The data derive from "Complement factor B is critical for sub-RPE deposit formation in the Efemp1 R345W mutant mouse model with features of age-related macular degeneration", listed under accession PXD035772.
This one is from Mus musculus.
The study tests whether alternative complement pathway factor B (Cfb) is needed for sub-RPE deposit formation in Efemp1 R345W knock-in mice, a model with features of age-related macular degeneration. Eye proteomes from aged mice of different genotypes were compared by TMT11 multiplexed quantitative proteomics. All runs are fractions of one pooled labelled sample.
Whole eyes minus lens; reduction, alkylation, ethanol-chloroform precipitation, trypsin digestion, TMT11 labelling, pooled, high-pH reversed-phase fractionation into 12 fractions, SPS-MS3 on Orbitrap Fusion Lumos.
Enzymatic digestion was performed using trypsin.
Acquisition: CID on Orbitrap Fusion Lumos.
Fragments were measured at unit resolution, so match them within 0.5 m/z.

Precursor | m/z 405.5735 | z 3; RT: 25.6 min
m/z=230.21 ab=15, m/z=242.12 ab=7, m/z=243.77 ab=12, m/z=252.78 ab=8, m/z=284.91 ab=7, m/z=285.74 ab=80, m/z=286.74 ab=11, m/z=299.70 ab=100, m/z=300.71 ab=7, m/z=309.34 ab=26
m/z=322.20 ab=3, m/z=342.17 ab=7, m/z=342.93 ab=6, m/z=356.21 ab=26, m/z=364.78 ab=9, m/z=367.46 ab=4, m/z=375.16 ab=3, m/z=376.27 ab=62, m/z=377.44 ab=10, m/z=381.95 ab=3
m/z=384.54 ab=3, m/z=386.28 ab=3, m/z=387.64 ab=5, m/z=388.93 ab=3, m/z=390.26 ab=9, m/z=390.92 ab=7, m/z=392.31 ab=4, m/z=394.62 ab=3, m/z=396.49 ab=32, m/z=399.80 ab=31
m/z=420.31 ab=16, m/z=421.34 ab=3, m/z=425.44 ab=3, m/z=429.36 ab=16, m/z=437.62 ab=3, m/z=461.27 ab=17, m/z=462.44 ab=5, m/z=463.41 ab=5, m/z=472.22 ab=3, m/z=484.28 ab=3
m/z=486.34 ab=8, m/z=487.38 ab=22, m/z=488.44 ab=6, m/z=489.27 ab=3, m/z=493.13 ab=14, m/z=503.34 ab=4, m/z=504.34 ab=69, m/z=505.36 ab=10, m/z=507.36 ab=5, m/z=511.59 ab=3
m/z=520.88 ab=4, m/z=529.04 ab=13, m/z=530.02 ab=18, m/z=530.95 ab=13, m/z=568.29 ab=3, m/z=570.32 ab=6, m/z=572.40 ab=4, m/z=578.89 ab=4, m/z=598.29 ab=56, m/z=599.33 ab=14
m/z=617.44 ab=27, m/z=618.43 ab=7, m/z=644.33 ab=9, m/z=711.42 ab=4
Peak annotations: 364.78 = y6^2+ or b5^2+ | 487.38 = b3 or y4 | 399.80 = p-18^3+
ID: [TMT6plex]-GSIQIQPSR
How sure: 55%
Competing matches: something unlisted - 45%
Neutral mass: 1213.699 Da